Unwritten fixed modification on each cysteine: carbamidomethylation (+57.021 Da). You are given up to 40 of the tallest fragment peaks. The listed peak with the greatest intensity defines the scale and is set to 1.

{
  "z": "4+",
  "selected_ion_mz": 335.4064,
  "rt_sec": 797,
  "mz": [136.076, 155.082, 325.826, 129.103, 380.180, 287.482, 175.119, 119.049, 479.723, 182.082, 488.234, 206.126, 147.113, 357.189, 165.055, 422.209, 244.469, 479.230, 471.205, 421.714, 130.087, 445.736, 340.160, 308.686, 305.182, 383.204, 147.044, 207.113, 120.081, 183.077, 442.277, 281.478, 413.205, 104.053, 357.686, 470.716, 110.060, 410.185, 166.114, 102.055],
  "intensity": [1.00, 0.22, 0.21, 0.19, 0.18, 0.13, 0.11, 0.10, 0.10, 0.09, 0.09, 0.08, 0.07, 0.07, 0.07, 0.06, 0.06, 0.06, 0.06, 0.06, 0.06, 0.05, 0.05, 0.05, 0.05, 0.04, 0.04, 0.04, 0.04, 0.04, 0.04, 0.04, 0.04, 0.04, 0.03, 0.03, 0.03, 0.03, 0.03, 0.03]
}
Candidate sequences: {"EAYDEDRERR": "98%"}
Molecular formula: C53H83N19O22; Calculated monoisotopic mass: 1337.5960 Da; Precursor mass error: +0.4 ppm; Bonds covered: 7 of 9; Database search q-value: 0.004; Protein: Uncharacterized protein (CD630_15810, Q186D6); Neutral mass: 1337.596 Da; Order taken from the database: E1-A2, R7-E8
Peak identities:
- 102.06: a1
- 136.08: imm(Y)
- 166.11: y2++
- 175.12: y1
- 183.08: b2-H2O
- 206.13: y4+++
- 244.47: y5+++
- 287.48: y6+++
- 308.69: y4++
- 325.83: y7+++
- 357.69: y5-NH3++
- 380.18: y8+++
- 421.71: y6-H2O++
- 422.21: y6-NH3++
- 479.23: y7-H2O++
- 479.72: y7-NH3++
- 488.23: y7++

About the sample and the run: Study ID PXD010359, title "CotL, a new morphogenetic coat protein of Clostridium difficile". Material from Clostridioides difficile 630 was analysed. Experimental condition: strain: 630; material: spores; extract: total spore proteins, urea 8 M. The peptides result from digestion with trypsin. The measurements used Q Exactive HF as the mass spectrometer and HCD for fragmentation.